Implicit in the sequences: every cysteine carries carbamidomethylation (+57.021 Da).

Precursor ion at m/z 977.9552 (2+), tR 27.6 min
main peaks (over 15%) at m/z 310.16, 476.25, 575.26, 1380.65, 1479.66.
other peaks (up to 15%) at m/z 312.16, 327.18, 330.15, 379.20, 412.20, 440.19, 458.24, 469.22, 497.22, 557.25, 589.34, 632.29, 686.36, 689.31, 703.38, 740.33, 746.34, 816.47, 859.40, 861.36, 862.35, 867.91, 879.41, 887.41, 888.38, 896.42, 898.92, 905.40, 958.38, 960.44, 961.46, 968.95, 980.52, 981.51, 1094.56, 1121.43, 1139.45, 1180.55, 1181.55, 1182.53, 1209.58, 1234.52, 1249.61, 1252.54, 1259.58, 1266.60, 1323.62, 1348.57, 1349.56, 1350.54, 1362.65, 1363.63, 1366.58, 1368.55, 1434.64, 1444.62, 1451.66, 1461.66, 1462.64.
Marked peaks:
379.20 y3 +MTK
476.25 y4 +P
589.34 y5 +L
703.38 y6 +N
816.47 y7 +L
1094.56 y9 +DY
1209.58 y10 +D
1266.60 y11 +G
1323.62 y12 +G
1380.65 y13 +G
867.91 y14 2+ +K(bio)
896.42 y15 2+ +G
575.26 b3 +YGK(bio)
632.29 b4 +G
689.31 b5 +G
746.34 b6 +G
861.36 b7 +D
1139.45 b9 +DY
1252.54 b10 +L
1366.58 b11 +N
1479.66 b12 +L
740.33 b12 2+
458.24 y4-H2O
686.36 y6-NH3
1363.63 y13-NH3
859.40 y14-NH3 2+
557.25 b3-H2O
958.38 b8-H2O
1121.43 b9-H2O
1234.52 b10-H2O
1348.57 b11-H2O
1461.66 b12-H2O
1462.64 b12-NH3
1451.66 a12
968.95 precursor-H2O 2+
330.15 int(PMT)
412.20 int(GK(bio))
469.22 int(GK(bio)G)
Hits:
  YGK(bio)GGGDDYLNLPMTK, probability 90%
PTMs: biotinylation on K3 | Monoisotopic mass: 1953.8965 Da | Error: -0.3 ppm | Matched intensity: 78% | Cleavages seen: 12 of 15 | Species: Myxococcus xanthus | Measured neutral mass: 1953.896 Da

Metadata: Sample source (organism): Myxococcus xanthus. Experimental condition: material: cells; treatment: biotin 100 µM and cephalexin 35 µg/ml; time: 4 h; medium: 1% CTT liquid medium; extract: streptavidin enrichment of biotinylated proteins, on-bead tryptic digest. Protein digestion was performed with trypsin. Instrument used: Orbitrap Exploris 480. Fragmentation used: HCD.